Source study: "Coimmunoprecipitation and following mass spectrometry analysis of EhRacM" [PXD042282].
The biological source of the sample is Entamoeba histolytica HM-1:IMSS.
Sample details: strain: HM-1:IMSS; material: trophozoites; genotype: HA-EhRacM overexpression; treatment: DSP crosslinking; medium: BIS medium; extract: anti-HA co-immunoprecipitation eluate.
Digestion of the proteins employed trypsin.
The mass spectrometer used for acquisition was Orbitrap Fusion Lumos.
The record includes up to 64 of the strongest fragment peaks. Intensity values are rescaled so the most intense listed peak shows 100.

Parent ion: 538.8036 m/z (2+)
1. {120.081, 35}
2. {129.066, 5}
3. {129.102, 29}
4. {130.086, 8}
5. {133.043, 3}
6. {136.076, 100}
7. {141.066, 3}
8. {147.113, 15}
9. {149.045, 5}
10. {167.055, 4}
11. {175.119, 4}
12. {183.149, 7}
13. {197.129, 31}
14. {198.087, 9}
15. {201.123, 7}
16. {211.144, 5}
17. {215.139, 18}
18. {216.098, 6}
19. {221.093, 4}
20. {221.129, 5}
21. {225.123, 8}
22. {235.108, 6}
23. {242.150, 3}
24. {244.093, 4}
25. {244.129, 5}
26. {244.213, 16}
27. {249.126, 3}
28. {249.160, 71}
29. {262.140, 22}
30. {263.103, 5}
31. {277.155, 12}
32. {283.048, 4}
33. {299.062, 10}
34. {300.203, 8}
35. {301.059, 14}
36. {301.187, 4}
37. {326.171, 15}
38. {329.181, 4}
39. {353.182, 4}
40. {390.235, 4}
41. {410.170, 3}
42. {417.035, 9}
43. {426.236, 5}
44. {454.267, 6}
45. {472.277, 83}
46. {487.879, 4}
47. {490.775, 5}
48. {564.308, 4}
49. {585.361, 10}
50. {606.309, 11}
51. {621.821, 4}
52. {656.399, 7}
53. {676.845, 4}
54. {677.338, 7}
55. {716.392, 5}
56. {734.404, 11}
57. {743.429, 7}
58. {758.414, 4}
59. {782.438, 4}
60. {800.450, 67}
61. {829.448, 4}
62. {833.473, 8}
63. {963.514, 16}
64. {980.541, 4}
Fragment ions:
- y1, 147.113
- y2, 262.140
- y4, 472.277
- y5, 585.361
- y6, 656.399
- y7, 743.429
- y8, 800.450
- y9, 963.514
- b2, 277.155
- y1-18, 129.102
- y1-17, 130.086
- y2-18, 244.129
- y4-18, 454.267
- y8-18, 782.438
- a2, 249.160
- LP-28 internal, 183.149
- GSA-18 internal, 198.087
- LP internal, 211.144
- GSA internal, 216.098
- YG internal, 221.093
- PID internal, 326.171
- GSAL internal, 329.181
- Y immonium, 136.076
Peptide: LYGSALPIDK
Assignment confidence: 99%
Lower-ranked matches: none found
Modified residues: none; Chemical formula: C50H81N11O15; Calculated monoisotopic mass: 1075.5914 Da; Error: +1.2 ppm; Explained intensity: 62%; Species: Entamoeba histolytica